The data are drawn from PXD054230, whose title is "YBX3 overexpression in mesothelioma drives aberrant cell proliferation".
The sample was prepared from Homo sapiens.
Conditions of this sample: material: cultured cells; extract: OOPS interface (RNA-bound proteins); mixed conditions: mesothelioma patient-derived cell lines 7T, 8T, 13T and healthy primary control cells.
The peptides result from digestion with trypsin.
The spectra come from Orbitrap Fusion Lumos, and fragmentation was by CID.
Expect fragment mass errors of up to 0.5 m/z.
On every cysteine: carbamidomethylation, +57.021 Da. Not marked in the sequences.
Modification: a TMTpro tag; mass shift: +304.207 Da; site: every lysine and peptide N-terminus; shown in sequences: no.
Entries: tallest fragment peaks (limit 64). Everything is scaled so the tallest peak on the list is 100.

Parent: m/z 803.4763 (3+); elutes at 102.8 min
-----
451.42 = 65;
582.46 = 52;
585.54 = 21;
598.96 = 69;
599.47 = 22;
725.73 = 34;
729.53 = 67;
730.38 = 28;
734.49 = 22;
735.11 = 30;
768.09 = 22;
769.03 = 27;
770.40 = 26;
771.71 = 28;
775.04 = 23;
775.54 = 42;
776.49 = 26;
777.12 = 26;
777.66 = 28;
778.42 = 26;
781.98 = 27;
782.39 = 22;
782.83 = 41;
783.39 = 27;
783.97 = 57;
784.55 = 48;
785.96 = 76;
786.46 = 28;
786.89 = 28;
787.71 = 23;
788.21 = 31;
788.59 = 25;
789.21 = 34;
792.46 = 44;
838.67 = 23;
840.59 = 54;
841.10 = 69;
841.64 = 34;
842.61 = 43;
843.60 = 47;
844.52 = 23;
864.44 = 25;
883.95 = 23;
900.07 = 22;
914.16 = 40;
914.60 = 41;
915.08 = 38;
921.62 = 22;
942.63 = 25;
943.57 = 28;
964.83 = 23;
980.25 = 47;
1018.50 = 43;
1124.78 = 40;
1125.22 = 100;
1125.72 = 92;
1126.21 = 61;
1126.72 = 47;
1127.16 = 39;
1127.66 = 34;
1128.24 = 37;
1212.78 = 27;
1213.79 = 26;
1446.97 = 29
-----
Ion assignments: 451.42: y1 +K; 582.46: y2 +M; 729.53: y3 +F; 842.61: y4 +L; 1212.78: y8; 785.96: y11++ +PNF; 838.67: b2 +KT; 598.96: b5++ +PNF; 734.49: b8++ +PSS; 783.97: b9++ +V; 840.59: b10++ +L; 914.16: b11++ +F; 777.12: y11-H2O++; 775.04: b9-H2O++; 730.38: y3 isotope
Proposed peptide: KTPNFPSSVLFMK [high, 99%]
Molecular formula: C94[13C]21H185N19[15N]6O27S
Calculated mass: 2407.4119 Da
Precursor error: -2.0 ppm
Share of listed intensity explained: 28%
Bonds covered: 7 of 12
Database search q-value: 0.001
Source protein: Myoferlin (MYOF, Q9NZM1)
Protein positions: 1348-1360
Species: Homo sapiens